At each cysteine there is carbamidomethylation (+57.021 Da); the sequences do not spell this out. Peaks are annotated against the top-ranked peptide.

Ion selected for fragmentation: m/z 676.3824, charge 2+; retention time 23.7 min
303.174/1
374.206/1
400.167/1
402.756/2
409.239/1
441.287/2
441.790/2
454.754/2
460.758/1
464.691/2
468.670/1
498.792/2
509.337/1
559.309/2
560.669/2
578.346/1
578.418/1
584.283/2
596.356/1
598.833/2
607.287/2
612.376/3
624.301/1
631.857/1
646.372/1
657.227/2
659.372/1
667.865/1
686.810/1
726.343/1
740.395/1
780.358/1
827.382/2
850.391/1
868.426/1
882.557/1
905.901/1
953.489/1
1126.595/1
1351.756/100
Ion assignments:
y2	303.174
y5	612.376
y7^2	441.287
y8^2	498.792
b5	584.283
b6	740.395
y10-H2O^2	631.857
prec-NH3^2	667.865
prec	1351.756
y7^2 13C	441.790
Proposed peptides:
#1 AFHDIRPVIQR (medium, 65%)
Precursor neutral mass: 1350.750 Da

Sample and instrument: The origin of the sample is Caulobacter vibrioides NA1000. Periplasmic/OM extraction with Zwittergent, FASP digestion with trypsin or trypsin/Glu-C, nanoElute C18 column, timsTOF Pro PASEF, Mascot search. Conditions of this sample: strain: NA1000; medium: PYE. The sample was digested using trypsin. Run on timsTOF Pro.